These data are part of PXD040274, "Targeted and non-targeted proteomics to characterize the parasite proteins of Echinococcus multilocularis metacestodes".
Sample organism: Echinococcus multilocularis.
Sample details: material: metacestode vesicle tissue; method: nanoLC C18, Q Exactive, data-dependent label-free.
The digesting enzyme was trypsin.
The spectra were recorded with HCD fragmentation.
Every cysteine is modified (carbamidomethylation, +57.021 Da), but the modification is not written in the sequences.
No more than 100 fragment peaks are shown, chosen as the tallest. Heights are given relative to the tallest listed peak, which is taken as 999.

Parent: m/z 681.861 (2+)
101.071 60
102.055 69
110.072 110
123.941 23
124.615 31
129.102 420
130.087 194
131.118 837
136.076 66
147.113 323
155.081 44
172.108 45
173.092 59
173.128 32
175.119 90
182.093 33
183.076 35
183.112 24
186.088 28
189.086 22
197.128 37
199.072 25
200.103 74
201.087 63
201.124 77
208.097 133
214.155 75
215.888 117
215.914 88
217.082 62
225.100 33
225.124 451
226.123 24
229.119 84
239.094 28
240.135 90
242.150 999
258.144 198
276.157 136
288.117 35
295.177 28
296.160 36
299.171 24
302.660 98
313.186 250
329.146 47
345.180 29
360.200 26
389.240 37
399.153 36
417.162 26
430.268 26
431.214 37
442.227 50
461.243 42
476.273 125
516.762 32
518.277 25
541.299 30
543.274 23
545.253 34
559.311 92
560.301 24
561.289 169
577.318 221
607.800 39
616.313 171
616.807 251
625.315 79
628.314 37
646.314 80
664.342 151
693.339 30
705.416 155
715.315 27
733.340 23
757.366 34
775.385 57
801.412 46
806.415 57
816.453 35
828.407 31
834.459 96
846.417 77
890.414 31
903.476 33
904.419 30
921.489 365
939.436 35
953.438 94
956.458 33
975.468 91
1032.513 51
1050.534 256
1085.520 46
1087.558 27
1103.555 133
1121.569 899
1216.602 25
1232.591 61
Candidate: LQAESEKTSLEK
ID confidence: 0.99
Could also be: -
PTMs: none
Chemical formula: C57H99N15O23
Theoretical neutral mass: 1361.7038 Da
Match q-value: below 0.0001
Protein: Calcium binding mitochondrial carrier protein (EmuJ_001045600, A0A068YDT2)
Precursor neutral mass: 1361.707 Da
Order not fixed by the main ion series: none
Marked peaks: 101.071 is imm. Q, 102.055 is imm. E, 129.102 is y1-H2O, 130.087 is y1-NH3, 147.113 is y1, 172.108 is QA-CO internal, 173.092 is AE-CO internal, 173.128 is SL-CO internal, 183.076 is AE-H2O internal, 183.112 is SL-H2O internal, 189.086 is TS internal, 199.072 is ES-H2O internal, 200.103 is QA internal, 201.087 is AE internal, 201.124 is SL internal, 214.155 is a2, 217.082 is ES internal, 225.124 is b2-NH3, 242.150 is b2, 258.144 is y2-H2O, 276.157 is y2, 288.117 is AES internal, 295.177 is b3-H2O, 296.160 is b3-NH3, 313.186 is b3, 329.146 is QAE internal, 345.180 is SEK internal, 389.240 is y3, 417.162 is AESE internal, 430.268 is KTSL internal, 431.214 is TSLE internal, 442.227 is b4, 461.243 is y8++, 476.273 is y4, 516.762 is y9-H2O++, 559.311 is y5-H2O, 560.301 is y5-NH3, 561.289 is y10++, 577.318 is y5, 616.313 is y11-H2O++, 616.807 is y11-NH3++, 625.315 is y11++, 705.416 is y6, 816.453 is y7-H2O, 834.459 is y7, 903.476 is y8-H2O, 921.489 is y8, 956.458 is b9-H2O, 1032.513 is y9-H2O, 1050.534 is y9, 1087.558 is b10, 1103.555 is y10-H2O, 1121.569 is y10, 1216.602 is b11, 1232.591 is y11-NH3